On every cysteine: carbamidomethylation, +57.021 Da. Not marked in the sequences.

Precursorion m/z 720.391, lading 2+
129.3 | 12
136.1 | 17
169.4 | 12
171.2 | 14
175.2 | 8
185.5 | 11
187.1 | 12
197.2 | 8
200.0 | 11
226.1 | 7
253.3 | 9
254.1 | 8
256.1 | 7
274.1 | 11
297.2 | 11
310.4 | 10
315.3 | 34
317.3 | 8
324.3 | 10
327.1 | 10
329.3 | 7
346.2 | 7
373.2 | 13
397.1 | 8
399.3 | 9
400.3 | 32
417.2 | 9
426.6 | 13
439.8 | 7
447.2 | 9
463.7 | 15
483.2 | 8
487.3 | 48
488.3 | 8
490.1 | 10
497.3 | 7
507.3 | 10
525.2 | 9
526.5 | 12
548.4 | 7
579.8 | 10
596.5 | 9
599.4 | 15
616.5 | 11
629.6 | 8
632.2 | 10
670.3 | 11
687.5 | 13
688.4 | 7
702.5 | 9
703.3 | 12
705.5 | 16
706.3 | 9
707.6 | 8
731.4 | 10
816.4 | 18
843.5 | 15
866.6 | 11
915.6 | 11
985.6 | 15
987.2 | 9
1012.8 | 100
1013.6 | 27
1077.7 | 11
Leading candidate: LSNLPVTVEPNEK (high)
PTMs: none
Chemical formula: C63H106N16O22
Calculated monoisotopic mass: 1438.7668 Da
Matched intensity: 42%
Bond coverage: 6 of 12
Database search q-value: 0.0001
Taxon: Deinococcus radiodurans
Neutral mass: 1438.767 Da
Stretches of unproven order: L1-N3, T7-V8, P10-K13
Peak labels:
129.3 | 12 "?"
136.1 | 17 "?"
169.4 | 12 "?"
171.2 | 14 "?"
175.2 | 8 "?"
185.5 | 11 "?"
187.1 | 12 "?"
197.2 | 8 "?"
200.0 | 11 "?"
226.1 | 7 "?"
253.3 | 9 "?"
254.1 | 8 "?"
256.1 | 7 "?"
274.1 | 11 "?"
297.2 | 11 "b3-18"
310.4 | 10 "?"
315.3 | 34 "b3"
317.3 | 8 "?"
324.3 | 10 "?"
327.1 | 10 "?"
329.3 | 7 "?"
346.2 | 7 "?"
373.2 | 13 "y3-17"
397.1 | 8 "?"
399.3 | 9 "?"
400.3 | 32 "a4"
417.2 | 9 "?"
426.6 | 13 "?"
439.8 | 7 "?"
447.2 | 9 "?"
463.7 | 15 "?"
483.2 | 8 "?"
487.3 | 48 "y4"
488.3 | 8 "y4 M+1"
490.1 | 10 "?"
497.3 | 7 "a5"
507.3 | 10 "b5-18"
525.2 | 9 "b5"
526.5 | 12 "?"
548.4 | 7 "?"
579.8 | 10 "?"
596.5 | 9 "?"
599.4 | 15 "y5-17"
616.5 | 11 "y5"
629.6 | 8 "?"
632.2 | 10 "?"
670.3 | 11 "?"
687.5 | 13 "?"
688.4 | 7 "?"
702.5 | 9 "?"
703.3 | 12 "?"
705.5 | 16 "?"
706.3 | 9 "?"
707.6 | 8 "b7-18"
731.4 | 10 "?"
816.4 | 18 "y7"
843.5 | 15 "?"
866.6 | 11 "?"
915.6 | 11 "y8"
985.6 | 15 "?"
987.2 | 9 "?"
1012.8 | 100 "y9"
1013.6 | 27 "y9 M+1"
1077.7 | 11 "?"

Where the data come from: Digested with trypsin. Precursors were fragmented using HCD. Fragment masses are of low resolution, good to about 0.5 m/z.